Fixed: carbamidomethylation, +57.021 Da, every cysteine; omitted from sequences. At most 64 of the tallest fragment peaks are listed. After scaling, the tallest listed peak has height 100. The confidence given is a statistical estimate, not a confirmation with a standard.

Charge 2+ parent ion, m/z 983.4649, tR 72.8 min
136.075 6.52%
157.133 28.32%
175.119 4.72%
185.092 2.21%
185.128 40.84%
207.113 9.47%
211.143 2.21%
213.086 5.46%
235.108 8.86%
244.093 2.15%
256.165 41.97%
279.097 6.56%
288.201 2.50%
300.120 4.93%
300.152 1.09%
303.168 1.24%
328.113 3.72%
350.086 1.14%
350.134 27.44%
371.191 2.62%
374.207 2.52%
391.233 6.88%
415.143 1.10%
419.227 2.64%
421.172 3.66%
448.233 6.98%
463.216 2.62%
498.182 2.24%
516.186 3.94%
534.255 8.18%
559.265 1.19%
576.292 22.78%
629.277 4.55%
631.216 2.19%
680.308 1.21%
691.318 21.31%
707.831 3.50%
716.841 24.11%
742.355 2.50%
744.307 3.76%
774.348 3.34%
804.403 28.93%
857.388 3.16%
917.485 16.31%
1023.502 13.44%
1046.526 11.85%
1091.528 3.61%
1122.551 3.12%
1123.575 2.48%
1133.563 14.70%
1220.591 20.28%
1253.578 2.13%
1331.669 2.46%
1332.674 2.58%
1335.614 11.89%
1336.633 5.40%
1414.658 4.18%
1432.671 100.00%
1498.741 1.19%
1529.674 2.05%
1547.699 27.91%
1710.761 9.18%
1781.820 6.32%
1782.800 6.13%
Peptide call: AIAYDPDSSEILDQCLR, almost certain
PTMs: only the fixed ones | Mass error: +0.1 ppm | Explained intensity: 87% | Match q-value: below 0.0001 | Organism: Nasonia vitripennis | Precursor neutral mass: 1964.915 Da | Order not shown by the fragments: A1-I2
Fragment assignments:
136.075 6.52% = imm(Y)
157.133 28.32% = a2
175.119 4.72% = y1
185.092 2.21% = internal-DP-CO
185.128 40.84% = b2
207.113 9.47% = internal-AY-CO
211.143 2.21% = ?
213.086 5.46% = internal-DP
235.108 8.86% = internal-AY
244.093 2.15% = internal-DQ
256.165 41.97% = b3
279.097 6.56% = internal-YD
288.201 2.50% = y2
300.120 4.93% = internal-PDS
300.152 1.09% = ?
303.168 1.24% = ?
328.113 3.72% = internal-DPD
350.086 1.14% = ?
350.134 27.44% = internal-AYD
371.191 2.62% = ?
374.207 2.52% = ?
391.233 6.88% = a4
415.143 1.10% = internal-DPDS
419.227 2.64% = b4
421.172 3.66% = ?
448.233 6.98% = y3
463.216 2.62% = internal-IAYD
498.182 2.24% = ?
516.186 3.94% = ?
534.255 8.18% = b5
559.265 1.19% = y4-NH3
576.292 22.78% = y4
629.277 4.55% = internal-PDSSEI
631.216 2.19% = ?
680.308 1.21% = ?
691.318 21.31% = y5
707.831 3.50% = y12-H2O^2+
716.841 24.11% = y12^2+
742.355 2.50% = ?
744.307 3.76% = ?
774.348 3.34% = y13^2+
804.403 28.93% = y6
857.388 3.16% = ?
917.485 16.31% = y7
1023.502 13.44% = ?
1046.526 11.85% = y8
1091.528 3.61% = ?
1122.551 3.12% = ?
1123.575 2.48% = ?
1133.563 14.70% = y9
1220.591 20.28% = y10
1253.578 2.13% = ?
1331.669 2.46% = ?
1332.674 2.58% = ?
1335.614 11.89% = y11
1336.633 5.40% = ?
1414.658 4.18% = y12-H2O
1432.671 100.00% = y12
1498.741 1.19% = ?
1529.674 2.05% = y13-H2O
1547.699 27.91% = y13
1710.761 9.18% = y14
1781.820 6.32% = ?
1782.800 6.13% = ?

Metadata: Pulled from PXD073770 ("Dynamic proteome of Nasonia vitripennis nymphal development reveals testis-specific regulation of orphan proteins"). Sample origin: Nasonia vitripennis. Proteolysis was carried out with trypsin. Instrument = Q Exactive HF.